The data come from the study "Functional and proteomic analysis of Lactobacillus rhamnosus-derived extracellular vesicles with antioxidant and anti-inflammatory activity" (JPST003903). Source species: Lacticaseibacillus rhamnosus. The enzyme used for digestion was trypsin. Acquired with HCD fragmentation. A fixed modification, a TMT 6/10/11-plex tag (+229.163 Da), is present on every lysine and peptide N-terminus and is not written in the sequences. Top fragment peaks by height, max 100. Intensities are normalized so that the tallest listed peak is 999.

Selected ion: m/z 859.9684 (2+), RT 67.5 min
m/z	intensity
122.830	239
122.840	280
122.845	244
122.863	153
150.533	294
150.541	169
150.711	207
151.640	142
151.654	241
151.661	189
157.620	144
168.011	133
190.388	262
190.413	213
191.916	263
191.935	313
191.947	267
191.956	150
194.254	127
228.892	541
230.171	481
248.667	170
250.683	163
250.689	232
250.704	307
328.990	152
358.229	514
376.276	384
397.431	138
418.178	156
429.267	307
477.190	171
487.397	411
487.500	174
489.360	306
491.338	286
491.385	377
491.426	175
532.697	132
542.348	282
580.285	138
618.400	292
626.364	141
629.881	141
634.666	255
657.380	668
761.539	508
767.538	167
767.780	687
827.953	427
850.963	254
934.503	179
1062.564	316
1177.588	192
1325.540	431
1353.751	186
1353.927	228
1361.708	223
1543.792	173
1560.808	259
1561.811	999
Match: QALDQSNDELK, 0.99
Modifications: only the fixed ones
Elemental formula: C67[13C]8H125N17[15N]2O26
Matched intensity: 27%
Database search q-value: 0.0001
Protein: Phosphoenolpyruvate-protein phosphotransferase (ptsP, A0AAP8LWJ1)
Measured neutral mass: 1717.922 Da
Residues whose order the peaks leave open: S6-D8
Annotated peaks:
b4 657.380
b1 358.229
tag ion 230.171
y1 376.276
y7 1062.564
b2 429.267
y2 489.360
y3 618.400
b3 542.348
prec-H2O^2+ 850.963
y10 1361.708
y8 1177.588
y6 934.503
y8-H2O^2+ 580.285